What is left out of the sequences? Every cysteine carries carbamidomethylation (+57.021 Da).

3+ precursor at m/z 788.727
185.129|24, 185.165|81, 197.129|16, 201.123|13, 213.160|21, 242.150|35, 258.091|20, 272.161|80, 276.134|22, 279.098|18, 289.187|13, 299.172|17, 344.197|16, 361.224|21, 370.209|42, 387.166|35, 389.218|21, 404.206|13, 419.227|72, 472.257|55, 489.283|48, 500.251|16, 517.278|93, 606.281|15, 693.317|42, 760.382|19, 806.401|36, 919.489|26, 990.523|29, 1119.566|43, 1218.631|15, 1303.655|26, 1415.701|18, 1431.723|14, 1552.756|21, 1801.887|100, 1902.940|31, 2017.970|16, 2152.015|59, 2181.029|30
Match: LVDDQQLHLNAEDIENLDAAK - fairly high, 90%
Modifications: none
Molecular formula: C100H162N28O38
Monoisotopic mass: 2363.1605 Da
Share of listed intensity explained: 29%
Bond coverage: 5 of 20
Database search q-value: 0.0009
Species: Mus musculus
Neutral mass: 2363.159 Da
Assignments:
  289.187 y3
  760.382 y7
  1415.701 y13
  1552.756 y14
  2152.015 y19
  213.160 b2
  201.123 y2-17
  272.161 y3-17
  185.165 a2
  299.172 LNA internal
  370.209 QQL internal

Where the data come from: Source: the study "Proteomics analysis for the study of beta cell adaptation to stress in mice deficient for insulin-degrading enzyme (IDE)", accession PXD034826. The specimen is from Mus musculus. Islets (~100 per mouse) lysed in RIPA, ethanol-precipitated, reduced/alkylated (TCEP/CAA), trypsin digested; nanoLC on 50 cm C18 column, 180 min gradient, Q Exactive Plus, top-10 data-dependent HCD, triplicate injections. The sample: strain: NOD; material: pancreatic islets. Digested with trypsin. Charge deconvolution was applied to those fragments whose charge was readable.